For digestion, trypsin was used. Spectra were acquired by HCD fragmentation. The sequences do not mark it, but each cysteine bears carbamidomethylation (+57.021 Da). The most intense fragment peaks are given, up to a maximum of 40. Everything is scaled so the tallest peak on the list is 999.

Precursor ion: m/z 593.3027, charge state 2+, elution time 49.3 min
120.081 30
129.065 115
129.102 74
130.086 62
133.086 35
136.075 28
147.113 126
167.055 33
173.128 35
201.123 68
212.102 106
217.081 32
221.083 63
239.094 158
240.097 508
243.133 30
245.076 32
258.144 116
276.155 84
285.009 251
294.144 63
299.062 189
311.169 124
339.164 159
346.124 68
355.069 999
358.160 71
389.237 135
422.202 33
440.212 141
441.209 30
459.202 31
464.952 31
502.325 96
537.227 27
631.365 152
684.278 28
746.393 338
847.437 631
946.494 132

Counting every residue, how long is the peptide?
Peptide length = 10 residues.

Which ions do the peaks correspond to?
147.113: y1, 276.155: y2, 389.237: y3, 502.325: y4, 631.365: y5, 746.393: y6, 847.437: y7, 946.494: y8, 240.097: b2, 339.164: b3, 440.212: b4, 684.278: b6, 129.102: y1-H2O, 130.086: y1-NH3, 258.144: y2-H2O, 422.202: b4-H2O, 537.227: b5-H2O, 212.102: a2, 311.169: a3, 173.128: int. VT-CO, 201.123: int. VT, 217.081: int. TD, 243.133: int. EL, 245.076: int. DE, 346.124: int. TDE, 358.160: int. DEL

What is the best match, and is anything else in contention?
  [-17.0265]-QQVTDELLEK: 99%

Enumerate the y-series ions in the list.
y1, y2, y3, y4, y5, y6, y7 and y8.

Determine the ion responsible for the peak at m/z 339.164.
You are looking at b3 at m/z 339.164, which corresponds to the first 3 residues (QQV), charge 1+.

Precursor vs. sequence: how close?
theoretical_mz=593.3035; error=-1.4 ppm.

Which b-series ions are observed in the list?
b2, b3, b4 and b6.